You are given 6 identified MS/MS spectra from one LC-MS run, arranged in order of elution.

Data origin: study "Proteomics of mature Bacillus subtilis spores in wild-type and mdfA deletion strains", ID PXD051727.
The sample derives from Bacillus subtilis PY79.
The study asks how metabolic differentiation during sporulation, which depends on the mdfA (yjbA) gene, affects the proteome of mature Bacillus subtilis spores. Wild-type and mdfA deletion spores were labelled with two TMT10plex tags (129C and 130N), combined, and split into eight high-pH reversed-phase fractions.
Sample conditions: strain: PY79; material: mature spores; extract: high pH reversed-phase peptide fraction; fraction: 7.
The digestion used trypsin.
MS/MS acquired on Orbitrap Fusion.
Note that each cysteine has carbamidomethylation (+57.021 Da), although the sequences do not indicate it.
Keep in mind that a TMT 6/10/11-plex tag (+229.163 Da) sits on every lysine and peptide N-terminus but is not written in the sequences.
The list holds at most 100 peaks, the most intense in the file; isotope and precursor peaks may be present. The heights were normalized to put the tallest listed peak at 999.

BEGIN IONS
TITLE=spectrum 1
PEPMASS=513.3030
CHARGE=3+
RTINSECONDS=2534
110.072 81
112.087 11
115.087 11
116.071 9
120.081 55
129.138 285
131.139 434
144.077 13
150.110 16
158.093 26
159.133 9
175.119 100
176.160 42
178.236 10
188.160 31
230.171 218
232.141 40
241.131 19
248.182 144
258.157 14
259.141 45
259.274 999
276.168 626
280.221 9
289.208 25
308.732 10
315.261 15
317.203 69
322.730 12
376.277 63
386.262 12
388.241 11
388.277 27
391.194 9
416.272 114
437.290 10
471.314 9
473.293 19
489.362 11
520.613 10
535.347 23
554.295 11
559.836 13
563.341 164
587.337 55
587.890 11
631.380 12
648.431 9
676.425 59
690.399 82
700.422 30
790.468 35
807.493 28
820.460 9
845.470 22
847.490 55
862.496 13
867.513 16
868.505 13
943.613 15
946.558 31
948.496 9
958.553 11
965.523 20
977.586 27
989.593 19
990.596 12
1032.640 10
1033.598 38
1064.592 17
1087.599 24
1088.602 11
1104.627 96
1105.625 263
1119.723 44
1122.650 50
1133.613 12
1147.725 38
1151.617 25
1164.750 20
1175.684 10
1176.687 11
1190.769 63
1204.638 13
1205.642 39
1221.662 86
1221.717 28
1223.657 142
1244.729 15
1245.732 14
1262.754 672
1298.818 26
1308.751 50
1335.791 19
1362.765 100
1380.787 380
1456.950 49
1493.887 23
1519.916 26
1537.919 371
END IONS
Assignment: SVFINKDTR, 90%
Chemical formula: C63[13C]8H118N16[15N]2O19; Source protein: Succinate--CoA ligase [ADP-forming] subunit alpha (sucD, P80865); Taxon: Bacillus subtilis
Peak annotations: 1262.754 [b_7], 276.168 [y_2], 131.139 [reporter], 1537.919 [precursor], 129.138 [reporter], 1105.625 [y_7-NH3], 230.171 [cleaved tag], 563.341 [b_3], 416.272 [b_2], 175.119 [y_1], 317.203 [b_1], 676.425 [b_4], 587.337 [internal-NKD], 120.081 [Imm-F], 1122.650 [y_7], 259.141 [y_2-NH3], 1147.725 [b_6], 790.468 [b_5], 700.422 [internal-INKD], 1221.717 [y_8], 388.277 [a_2], 158.093 [y_1-NH3], 289.208 [a_1], 535.347 [a_3], 845.470 [y_5-NH3], 473.293 [internal-KD], 258.157 [y_2-H2O], 862.496 [y_5], 112.087 [Imm-R-NH3], 958.553 [y_6-NH3], 391.194 [y_3], 648.431 [a_4]

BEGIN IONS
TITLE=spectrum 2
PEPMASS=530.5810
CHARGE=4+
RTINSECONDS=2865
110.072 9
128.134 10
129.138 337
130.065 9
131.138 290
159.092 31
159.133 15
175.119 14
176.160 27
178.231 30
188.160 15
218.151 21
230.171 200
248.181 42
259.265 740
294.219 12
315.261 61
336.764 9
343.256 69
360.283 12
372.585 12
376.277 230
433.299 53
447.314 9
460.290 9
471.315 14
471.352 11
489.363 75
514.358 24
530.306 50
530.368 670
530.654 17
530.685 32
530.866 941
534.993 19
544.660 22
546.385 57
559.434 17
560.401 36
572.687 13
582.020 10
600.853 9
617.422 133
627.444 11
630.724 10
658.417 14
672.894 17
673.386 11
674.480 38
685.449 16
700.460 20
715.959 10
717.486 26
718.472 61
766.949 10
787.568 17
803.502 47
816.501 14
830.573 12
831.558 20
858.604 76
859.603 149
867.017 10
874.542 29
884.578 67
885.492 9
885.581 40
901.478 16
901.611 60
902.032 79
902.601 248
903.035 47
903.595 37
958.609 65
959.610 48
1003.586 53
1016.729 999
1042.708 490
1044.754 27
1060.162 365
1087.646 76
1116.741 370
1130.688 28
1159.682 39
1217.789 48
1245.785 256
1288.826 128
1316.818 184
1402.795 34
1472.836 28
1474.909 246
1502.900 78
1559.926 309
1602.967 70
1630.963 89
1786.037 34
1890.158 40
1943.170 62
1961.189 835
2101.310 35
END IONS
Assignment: KGKDEAWGAIK, 99%
Chemical formula: C86[13C]16H167N19[15N]4O24; Source protein: Probable GTP-binding protein EngB (engB, P38424); Taxon: Bacillus subtilis
Peak annotations: 1116.741 [b_4], 1060.162 [precursor^2], 129.138 [reporter], 1559.926 [b_8], 131.138 [reporter], 1245.785 [b_5], 1474.909 [a_7], 376.277 [y_1], 230.171 [cleaved tag], 1316.818 [b_6], 617.422 [y_4], 1288.826 [a_6], 1630.963 [b_9], 1502.900 [b_7], 489.363 [y_2], 1602.967 [a_9], 1003.586 [y_7], 1217.789 [a_5], 803.502 [y_5], 560.401 [y_3], 159.092 [Imm-W], 874.542 [y_6], 559.434 [a_1], 294.219 [b_1^2], 471.352 [y_2-H2O], 766.949 [y_10^2], 582.020 [b_10^3], 128.134 [reporter]

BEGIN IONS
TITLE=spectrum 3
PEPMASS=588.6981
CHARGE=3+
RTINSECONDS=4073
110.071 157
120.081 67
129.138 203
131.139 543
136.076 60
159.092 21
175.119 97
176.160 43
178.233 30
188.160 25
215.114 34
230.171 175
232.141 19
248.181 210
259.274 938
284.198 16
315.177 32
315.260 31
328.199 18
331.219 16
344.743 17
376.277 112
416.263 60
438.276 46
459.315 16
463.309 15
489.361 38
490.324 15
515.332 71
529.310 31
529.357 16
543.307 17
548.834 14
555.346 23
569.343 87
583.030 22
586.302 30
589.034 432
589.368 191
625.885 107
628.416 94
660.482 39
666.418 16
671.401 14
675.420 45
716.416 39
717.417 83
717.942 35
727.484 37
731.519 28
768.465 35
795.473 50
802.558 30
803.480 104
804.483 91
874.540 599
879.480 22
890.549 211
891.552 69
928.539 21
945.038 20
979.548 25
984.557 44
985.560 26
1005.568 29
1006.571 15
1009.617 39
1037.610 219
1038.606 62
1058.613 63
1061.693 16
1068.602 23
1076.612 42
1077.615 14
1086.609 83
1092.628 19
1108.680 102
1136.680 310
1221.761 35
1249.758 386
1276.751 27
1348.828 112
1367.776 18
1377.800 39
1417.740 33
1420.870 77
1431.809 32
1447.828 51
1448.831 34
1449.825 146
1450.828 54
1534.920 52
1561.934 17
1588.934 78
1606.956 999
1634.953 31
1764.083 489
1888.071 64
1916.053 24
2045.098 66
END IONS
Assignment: TKADYVLVAIGR, 99%
Chemical formula: C75[13C]8H140N18[15N]2O21; Source protein: Dihydrolipoyl dehydrogenase (acoL, O34324); Taxon: Bacillus subtilis
Peak annotations: 874.540 [b_4], 131.139 [reporter], 1764.083 [precursor], 1249.758 [b_7], 1136.680 [b_6], 1037.610 [b_5], 890.549 [y_8], 129.138 [reporter], 230.171 [cleaved tag], 1348.828 [b_8], 1108.680 [a_6], 175.119 [y_1], 628.416 [y_6], 515.332 [y_5], 891.552 [y_8 isotope], 1038.606 [b_5 isotope], 136.076 [Imm-Y], 416.263 [y_4], 1076.612 [y_10], 1009.617 [a_5], 660.482 [a_2], 727.484 [y_7], 1221.761 [a_7], 215.114 [y_2-NH3], 1005.568 [y_9], 731.519 [a_3], 232.141 [y_2], 328.199 [y_3-NH3], 344.743 [b_2^2], 284.198 [internal-LVA], 331.219 [b_1], 1006.571 [y_9 isotope], 1077.615 [y_10 isotope]

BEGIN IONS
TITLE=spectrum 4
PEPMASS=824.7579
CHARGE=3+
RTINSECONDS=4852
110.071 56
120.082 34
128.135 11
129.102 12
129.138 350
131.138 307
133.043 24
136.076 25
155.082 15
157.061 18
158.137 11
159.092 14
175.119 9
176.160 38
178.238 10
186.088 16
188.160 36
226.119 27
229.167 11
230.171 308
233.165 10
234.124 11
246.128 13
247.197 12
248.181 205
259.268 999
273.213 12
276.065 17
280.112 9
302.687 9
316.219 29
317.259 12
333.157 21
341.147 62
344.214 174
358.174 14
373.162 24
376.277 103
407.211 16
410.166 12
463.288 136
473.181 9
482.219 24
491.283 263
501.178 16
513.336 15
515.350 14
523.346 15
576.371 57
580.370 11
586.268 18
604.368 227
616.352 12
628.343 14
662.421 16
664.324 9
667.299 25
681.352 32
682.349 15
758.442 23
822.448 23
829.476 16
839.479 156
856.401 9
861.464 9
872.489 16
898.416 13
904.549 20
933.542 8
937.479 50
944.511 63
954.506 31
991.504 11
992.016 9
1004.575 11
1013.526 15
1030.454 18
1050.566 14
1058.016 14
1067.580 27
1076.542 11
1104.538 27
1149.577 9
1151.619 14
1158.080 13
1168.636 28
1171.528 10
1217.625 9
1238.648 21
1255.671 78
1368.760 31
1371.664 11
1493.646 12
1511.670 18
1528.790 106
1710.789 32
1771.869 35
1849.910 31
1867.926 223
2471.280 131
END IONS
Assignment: NFLPGADCLSTIDCFRK, 90%
Chemical formula: C103[13C]8H176N26[15N]2O31S2; Source protein: 3-phosphoshikimate 1-carboxyvinyltransferase (aroA, P20691); Taxon: Bacillus subtilis
Peak annotations: 129.138 [reporter], 230.171 [cleaved tag], 131.138 [reporter], 491.283 [b_2], 604.368 [b_3], 344.214 [b_1], 839.479 [y_4], 463.288 [a_2], 1528.790 [y_10], 376.277 [y_1], 1255.671 [y_8], 944.511 [b_7], 341.147 [internal-PGAD], 576.371 [a_3], 937.479 [y_5-NH3], 1771.869 [y_13], 120.082 [Imm-F], 1368.760 [y_9], 954.506 [y_5], 316.219 [a_1], 1168.636 [y_7], 226.119 [internal-PGA], 1104.538 [b_8], 133.043 [Imm-C(cam)], 758.442 [b_5], 822.448 [y_4-NH3], 1238.648 [y_8-NH3], 501.178 [internal-PGADC], 829.476 [b_6], 662.421 [y_3-NH3], 515.350 [y_2-NH3], 1050.566 [y_6-NH3], 628.343 [y_8^2], 1151.619 [y_7-NH3], 991.504 [y_15^2], 1076.542 [a_8], 128.135 [reporter], 1217.625 [b_9]

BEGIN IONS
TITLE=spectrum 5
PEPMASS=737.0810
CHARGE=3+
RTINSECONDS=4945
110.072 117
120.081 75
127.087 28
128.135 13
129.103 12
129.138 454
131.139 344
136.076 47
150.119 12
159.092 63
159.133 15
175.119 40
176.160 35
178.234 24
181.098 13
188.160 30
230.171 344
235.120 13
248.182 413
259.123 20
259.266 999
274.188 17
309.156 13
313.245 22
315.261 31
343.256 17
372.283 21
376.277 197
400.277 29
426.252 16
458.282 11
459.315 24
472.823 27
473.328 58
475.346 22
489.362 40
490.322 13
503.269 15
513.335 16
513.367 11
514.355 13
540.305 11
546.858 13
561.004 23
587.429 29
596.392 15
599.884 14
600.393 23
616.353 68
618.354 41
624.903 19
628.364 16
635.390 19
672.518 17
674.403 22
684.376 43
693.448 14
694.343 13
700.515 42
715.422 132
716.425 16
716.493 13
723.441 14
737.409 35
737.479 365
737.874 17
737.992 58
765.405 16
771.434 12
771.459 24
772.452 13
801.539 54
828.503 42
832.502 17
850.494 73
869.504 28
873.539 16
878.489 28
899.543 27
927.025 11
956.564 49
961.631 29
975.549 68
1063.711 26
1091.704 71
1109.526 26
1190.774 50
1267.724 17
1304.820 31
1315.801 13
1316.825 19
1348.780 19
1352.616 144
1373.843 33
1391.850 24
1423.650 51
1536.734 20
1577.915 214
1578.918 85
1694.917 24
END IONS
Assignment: DASLVIAGITPGFSQM[Oxidation]K, 85%
Chemical formula: C93[13C]8H167N21[15N]2O29S; Source protein: Uncharacterized protein YoxB (yoxB, P28671); Taxon: Bacillus subtilis
Peak annotations: 129.138 [reporter], 131.139 [reporter], 230.171 [cleaved tag], 376.277 [y_1], 715.422 [b_5], 120.081 [Imm-F], 975.549 [y_7-CH4SO], 616.353 [b_4], 956.564 [b_8], 828.503 [b_6], 899.543 [b_7], 459.315 [y_2-CH4SO], 674.403 [y_4-CH4SO], 716.425 [b_5 isotope], 503.269 [b_3], 128.135 [reporter]

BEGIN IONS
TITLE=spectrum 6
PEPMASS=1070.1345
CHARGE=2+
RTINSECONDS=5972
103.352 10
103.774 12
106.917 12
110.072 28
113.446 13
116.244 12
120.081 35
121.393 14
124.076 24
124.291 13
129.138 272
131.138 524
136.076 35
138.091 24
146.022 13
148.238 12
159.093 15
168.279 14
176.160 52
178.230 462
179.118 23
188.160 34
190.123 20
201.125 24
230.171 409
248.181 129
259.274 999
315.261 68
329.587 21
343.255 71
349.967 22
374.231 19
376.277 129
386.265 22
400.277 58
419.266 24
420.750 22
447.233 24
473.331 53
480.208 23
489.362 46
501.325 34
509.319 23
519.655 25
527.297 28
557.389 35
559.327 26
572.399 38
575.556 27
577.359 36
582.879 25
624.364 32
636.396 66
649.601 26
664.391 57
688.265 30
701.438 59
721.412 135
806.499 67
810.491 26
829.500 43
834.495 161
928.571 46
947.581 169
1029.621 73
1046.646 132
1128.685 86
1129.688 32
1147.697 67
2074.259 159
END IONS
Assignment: IGTYGLLVTVQEM[Oxidation]LK, 90%
Chemical formula: C92[13C]8H169N19[15N]2O27S; Source protein: Probable 3-hydroxyacyl-CoA dehydrogenase (fadN, O32178); Taxon: Bacillus subtilis
Peak annotations: 131.138 [reporter], 230.171 [cleaved tag], 129.138 [reporter], 947.581 [b_7], 834.495 [b_6], 721.412 [b_5], 1046.646 [b_8], 376.277 [y_1], 1128.685 [y_8-CH4SO], 1029.621 [y_7-CH4SO], 343.255 [b_1], 315.261 [a_1], 806.499 [a_6], 1147.697 [b_9], 636.396 [y_3], 701.438 [y_4-CH4SO], 400.277 [b_2], 664.391 [b_4], 473.331 [a_3], 928.571 [y_6-CH4SO], 489.362 [y_2], 829.500 [y_5-CH4SO], 572.399 [y_3-CH4SO], 136.076 [Imm-Y], 501.325 [b_3], 1129.688 [y_8-CH4SO isotope]